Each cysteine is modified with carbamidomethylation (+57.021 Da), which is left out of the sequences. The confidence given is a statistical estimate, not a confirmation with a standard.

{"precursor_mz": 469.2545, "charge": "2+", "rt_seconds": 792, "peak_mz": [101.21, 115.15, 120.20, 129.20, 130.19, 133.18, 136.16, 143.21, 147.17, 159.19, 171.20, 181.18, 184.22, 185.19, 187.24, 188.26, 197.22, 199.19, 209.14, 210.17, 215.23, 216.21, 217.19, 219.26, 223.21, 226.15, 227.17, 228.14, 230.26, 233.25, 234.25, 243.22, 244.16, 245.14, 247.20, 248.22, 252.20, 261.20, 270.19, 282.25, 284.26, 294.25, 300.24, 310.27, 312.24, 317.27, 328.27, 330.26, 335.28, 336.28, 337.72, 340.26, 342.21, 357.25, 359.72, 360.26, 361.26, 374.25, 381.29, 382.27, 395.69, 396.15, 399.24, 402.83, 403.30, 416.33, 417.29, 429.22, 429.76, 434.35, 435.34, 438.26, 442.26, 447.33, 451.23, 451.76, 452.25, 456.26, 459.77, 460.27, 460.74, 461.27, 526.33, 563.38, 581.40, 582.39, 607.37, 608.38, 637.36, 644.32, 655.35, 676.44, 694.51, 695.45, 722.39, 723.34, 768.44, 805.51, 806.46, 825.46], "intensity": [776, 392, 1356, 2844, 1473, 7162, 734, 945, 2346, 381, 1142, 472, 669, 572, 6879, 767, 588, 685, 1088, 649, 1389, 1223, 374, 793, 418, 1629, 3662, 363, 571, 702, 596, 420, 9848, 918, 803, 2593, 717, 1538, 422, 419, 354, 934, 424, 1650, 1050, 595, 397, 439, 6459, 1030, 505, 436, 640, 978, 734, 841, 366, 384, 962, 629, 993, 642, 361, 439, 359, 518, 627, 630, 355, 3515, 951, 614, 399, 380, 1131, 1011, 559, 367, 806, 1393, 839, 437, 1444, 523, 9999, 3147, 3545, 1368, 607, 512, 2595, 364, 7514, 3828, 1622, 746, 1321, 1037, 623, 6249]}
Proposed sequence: DQIFVSTK, 99%
Monoisotopic mass: 936.4916 Da
Explained intensity: 46%
Backbone bonds with an ion: 6 of 7
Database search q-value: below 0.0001
Species: Nitrosopumilus maritimus
Measured neutral mass: 936.494 Da
Order not shown by the fragments: D1-Q2
Fragment ions:
581.40: y5
244.16: b2
694.51: y6
335.28: y3
695.45: y6 M+1
227.17: b2-17
434.35: y4
582.39: y5 M+1
129.20: y1-18
248.22: y2
147.17: y1
226.15: b2-18
460.27: prec-18^2+
120.20: Imm-F
805.51: y7-17
357.25: b3
435.34: y4 M+1
417.29: y4-17
806.46: y7-17 M+1
317.27: y3-18
230.26: y2-18
563.38: y5-18
416.33: y4-18
340.26: b3-17
676.44: y6-18

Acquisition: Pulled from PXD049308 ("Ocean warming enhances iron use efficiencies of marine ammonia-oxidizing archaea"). The sample derives from Nitrosopumilus maritimus SCM1. Experimental condition: strain: SCM1; material: whole cells; medium: trace metal clean medium with 1 mM ammonia. Digested with trypsin. Recorded on Orbitrap Fusion. Fragment tolerance: 0.5 m/z.